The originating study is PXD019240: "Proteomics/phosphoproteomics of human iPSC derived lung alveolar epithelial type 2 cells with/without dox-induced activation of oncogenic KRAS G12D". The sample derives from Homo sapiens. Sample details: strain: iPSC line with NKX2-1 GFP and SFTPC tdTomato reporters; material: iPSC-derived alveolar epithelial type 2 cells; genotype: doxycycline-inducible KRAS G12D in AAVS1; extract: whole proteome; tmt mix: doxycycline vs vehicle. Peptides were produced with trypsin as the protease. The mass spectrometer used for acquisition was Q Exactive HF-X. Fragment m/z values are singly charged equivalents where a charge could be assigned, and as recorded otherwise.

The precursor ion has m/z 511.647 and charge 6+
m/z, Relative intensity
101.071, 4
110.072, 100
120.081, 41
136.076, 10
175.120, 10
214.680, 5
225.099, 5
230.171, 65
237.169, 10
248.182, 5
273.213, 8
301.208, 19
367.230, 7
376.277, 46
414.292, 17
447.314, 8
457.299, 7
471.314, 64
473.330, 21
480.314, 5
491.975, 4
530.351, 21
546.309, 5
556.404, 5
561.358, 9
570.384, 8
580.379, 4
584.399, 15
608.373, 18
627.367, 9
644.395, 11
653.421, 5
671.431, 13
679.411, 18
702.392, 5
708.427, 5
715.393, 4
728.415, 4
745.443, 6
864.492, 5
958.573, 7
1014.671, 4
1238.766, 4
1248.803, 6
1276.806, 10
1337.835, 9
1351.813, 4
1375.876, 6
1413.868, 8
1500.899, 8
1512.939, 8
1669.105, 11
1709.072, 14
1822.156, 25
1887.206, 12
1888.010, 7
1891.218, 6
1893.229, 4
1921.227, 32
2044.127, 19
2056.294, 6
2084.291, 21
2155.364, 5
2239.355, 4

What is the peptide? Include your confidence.
[+229.1629]-ALGISHAK[+229.1629]DK[+229.1629]LVYVHTNGPK[+229.1629] (99%)

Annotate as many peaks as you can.
- Imm-H, 110.072
- whole tag, 230.171
- b3+, 471.314
- y1+, 376.277
- b12+, 1921.227
- b11+, 1822.156
- b13+, 2084.291
- y2+, 473.330
- y3+, 530.351
- b1+, 301.208
- b2+, 414.292
- b4+, 584.399
- b10+, 1709.072
- b5+, 671.431
- y4+, 644.395
- y2++, 237.169
- Imm-Y, 136.076
- y4-NH3+, 627.367
- a1+, 273.213
- a13+, 2056.294
- y5+, 745.443
- int(SH), 225.099
- a4+, 556.404
- y6-H2O+, 864.492
- b5-H2O+, 653.421
- a12+, 1893.229
- y14-H2O+, 2239.355
- b9+, 1351.813
- y5-NH3+, 728.415

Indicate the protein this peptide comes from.
ATP-dependent RNA helicase DHX30 (DHX30, Q7L2E3), residues 64 to 83.

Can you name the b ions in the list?
b1, b2, b3, b4, b5, b9, b10, b11, b12 and b13.

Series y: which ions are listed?
y1, y2, y3, y4 and y5.

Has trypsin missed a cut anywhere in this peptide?
2, on the C-terminal side of K8 and K10.